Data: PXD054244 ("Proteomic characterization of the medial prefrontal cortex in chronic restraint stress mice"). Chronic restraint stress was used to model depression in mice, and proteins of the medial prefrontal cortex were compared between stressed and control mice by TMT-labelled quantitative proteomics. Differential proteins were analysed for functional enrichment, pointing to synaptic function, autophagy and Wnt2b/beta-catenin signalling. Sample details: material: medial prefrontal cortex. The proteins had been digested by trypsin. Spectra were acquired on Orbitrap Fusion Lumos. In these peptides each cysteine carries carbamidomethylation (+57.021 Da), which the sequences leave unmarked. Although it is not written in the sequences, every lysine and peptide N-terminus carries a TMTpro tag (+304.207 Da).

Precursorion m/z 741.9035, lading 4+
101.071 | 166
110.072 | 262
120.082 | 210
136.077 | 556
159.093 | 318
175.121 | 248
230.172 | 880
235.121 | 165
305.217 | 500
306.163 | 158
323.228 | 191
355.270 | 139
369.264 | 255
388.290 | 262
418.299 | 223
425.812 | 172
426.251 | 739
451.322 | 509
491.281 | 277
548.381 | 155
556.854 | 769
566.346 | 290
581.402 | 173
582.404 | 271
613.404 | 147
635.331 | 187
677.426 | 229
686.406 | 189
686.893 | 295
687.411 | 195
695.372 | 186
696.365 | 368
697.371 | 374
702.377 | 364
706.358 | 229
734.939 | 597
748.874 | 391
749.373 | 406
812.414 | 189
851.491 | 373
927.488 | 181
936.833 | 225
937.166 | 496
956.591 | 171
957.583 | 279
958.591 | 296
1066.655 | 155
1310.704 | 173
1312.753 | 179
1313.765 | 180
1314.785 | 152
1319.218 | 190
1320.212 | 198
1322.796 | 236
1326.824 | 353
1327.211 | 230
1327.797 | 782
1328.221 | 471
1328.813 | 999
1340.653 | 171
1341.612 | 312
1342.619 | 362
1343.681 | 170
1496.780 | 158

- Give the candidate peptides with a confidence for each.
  {"KIFDLQDWSQEDERDK": "99%"}

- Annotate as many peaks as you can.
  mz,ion
101.071,imm Q
120.082,imm F
159.093,imm W
305.217,cleaved tag
369.264,b_1(2+)
426.251,y_4(2+)
451.322,y_1
556.854,b_4(2+)
566.346,y_2
677.426,b_6(2+)
734.939,b_7(2+)
748.874,y_9(2+)
749.373,y_9(2+) iso1
851.491,y_4

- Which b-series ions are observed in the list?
  b1, b4, b6 and b7.